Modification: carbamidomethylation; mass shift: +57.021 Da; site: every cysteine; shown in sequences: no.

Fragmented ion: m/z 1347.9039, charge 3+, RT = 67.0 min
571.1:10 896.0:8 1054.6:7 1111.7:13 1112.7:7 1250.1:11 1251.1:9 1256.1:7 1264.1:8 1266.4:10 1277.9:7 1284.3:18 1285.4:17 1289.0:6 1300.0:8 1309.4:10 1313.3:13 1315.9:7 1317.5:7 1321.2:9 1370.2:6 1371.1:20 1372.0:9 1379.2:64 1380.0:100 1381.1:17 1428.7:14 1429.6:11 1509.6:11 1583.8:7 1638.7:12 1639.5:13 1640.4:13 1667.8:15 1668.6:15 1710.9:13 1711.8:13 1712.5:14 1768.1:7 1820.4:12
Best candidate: YIQTDSGPYCVPCYDNTFANTCAECQQLIGHDSR isolated at M+1, probability 0.90
PTMs: only the fixed ones
Molecular formula: C169H250N48O60S4
Bonds covered: 8 of 33
Neutral mass: 4040.690 Da (M+1 peak)
Labelled peaks: y23^2 1379.2; b11 1284.3; b11 isotope 1285.4; y24^2 1428.7; y29^2 1710.9; y19^2 1111.7; y27^2 1638.7; b11-H2O 1266.4; y5 571.1; y18^2 1054.6; y30^2 1768.1; y23-H2O^2 1370.2

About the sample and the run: The proteins were cleaved with trypsin. Spectra were acquired by CID fragmentation. Fragment masses are of low resolution, good to about 0.5 m/z.